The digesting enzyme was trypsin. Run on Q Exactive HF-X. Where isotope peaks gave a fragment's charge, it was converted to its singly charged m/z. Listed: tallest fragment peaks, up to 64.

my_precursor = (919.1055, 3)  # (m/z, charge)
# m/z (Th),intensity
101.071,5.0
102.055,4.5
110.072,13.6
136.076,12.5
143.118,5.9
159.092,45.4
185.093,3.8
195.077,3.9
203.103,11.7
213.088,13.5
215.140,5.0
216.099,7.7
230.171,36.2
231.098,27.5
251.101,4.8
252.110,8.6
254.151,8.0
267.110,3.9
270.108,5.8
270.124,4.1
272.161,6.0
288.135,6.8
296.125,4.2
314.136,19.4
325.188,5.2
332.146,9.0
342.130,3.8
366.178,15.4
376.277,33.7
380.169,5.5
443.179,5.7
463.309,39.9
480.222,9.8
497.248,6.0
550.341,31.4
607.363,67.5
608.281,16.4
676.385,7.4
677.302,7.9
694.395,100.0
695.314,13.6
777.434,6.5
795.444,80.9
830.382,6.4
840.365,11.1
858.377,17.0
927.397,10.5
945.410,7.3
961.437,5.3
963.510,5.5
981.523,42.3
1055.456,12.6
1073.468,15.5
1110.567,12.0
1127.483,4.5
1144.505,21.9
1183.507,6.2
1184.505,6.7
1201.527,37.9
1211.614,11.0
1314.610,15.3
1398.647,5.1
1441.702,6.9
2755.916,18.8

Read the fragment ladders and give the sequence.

The precursor m/z of 919.1055 at charge 3+ translates to a neutral mass of 2754.295 Da.

y series, read from the C-terminus, beginning at water plus a proton (19.018):
y1 376.277: +357.259 = K(+229.16)
y2 463.309: +87.032 = S
y3 550.341: +87.032 = S
y4 607.363: +57.022 = G
y5 694.395: +87.032 = S
y6 795.444: +101.049 = T
y7 981.523: +186.079 = W
y8 1110.567: +129.044 = E
y9 1211.614: +101.047 = T
y11 1441.702: +230.088 = possibly E + T (order not shown)
Difference between MH+ and the last y ion: 1313.60 = an unassigned stretch

The b series goes from the N-terminus, and its starting value is a proton (1.007):
b ion 366.178: +365.171 = an unassigned stretch
b ion 480.222: +114.044 = N
b ion 608.281: +128.059 = Q
b ion 695.314: +87.033 = S
b ion 858.377: +163.063 = Y
b ion 945.410: +87.033 = S
b ion 1073.468: +128.058 = Q
b ion 1144.505: +71.037 = A
b ion 1201.527: +57.022 = G
b ion 1314.610: +113.083 = L/I

These singly charged ions give only part of the sequence: <365.171>NQSYSQAGL<230.088>TEWTSGSSK(+229.16). L is written for L/I.

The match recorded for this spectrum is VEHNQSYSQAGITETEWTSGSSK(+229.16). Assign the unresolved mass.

The gap of 365.171 is VEH, calculated 365.170.
The gap of 230.088 is TE, calculated 230.090.
Total: 2754.294 Da calculated, 2754.295 Da from the precursor.

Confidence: very strong
Fragment ions: 101.071 = Q immonium | 102.055 = E immonium | 110.072 = H immonium | 136.076 = Y immonium | 159.092 = W immonium | 203.103 = internal-TE-CO | 213.088 = internal-TE-H2O | 215.140 = internal-IT | 216.099 = internal-QS | 230.171 = whole tag | 231.098 = internal-TE | 251.101 = internal-SY | 252.110 = internal-HN | 254.151 = internal-GIT-H2O | 267.110 = internal-EH | 270.124 = internal-WT-H2O | 272.161 = internal-GIT | 288.135 = internal-WT | 314.136 = internal-TET-H2O | 332.146 = internal-TET | 366.178 = b3 | 376.277 = y1 | 380.169 = internal-HNQ | 463.309 = y2 | 480.222 = b4 | 550.341 = y3 | 607.363 = y4 | 608.281 = b5 | 676.385 = y5-H2O | 677.302 = b6-H2O | 694.395 = y5 | 695.314 = b6 | 777.434 = y6-H2O | 795.444 = y6 | 830.382 = a7 | 840.365 = b7-H2O | 858.377 = b7 | 927.397 = b8-H2O | 945.410 = b8 | 963.510 = y7-H2O | 981.523 = y7 | 1055.456 = b9-H2O | 1073.468 = b9 | 1110.567 = y8 | 1127.483 = b10-NH3 | 1144.505 = b10 | 1183.507 = b11-H2O | 1184.505 = b11-NH3 | 1201.527 = b11 | 1211.614 = y9 | 1314.610 = b12 | 1441.702 = y11